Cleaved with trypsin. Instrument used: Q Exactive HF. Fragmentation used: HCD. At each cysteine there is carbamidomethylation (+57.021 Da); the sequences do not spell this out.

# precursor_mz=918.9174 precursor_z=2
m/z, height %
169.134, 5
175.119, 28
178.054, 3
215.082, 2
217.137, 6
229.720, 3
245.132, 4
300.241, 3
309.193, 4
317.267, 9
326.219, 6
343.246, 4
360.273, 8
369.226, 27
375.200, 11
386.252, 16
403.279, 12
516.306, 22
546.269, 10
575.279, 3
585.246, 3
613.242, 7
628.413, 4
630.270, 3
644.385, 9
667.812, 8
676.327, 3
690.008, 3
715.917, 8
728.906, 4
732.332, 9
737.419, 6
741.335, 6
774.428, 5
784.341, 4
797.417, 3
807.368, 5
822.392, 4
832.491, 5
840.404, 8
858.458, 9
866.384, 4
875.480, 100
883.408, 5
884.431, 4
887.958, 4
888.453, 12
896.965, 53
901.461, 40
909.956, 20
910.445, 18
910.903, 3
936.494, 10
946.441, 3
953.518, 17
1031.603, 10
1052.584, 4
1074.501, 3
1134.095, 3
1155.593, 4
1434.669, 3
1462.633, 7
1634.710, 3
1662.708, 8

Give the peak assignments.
{"175.119": "y1 +R", "375.200": "y3 +AE", "575.279": "y5 +AE", "676.327": "y6 +T", "807.368": "y7 +M", "546.269": "y9^2 +QR", "667.812": "y11^2 +NE", "732.332": "y12^2 +E", "245.132": "b2 +LM", "1462.633": "b12", "1662.708": "b14 +AE", "946.441": "y8-NH3", "1074.501": "y9-NH3", "217.137": "a2", "1634.710": "a14"}

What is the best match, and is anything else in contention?
- LMEENEQRMTAEAER: firm, 99%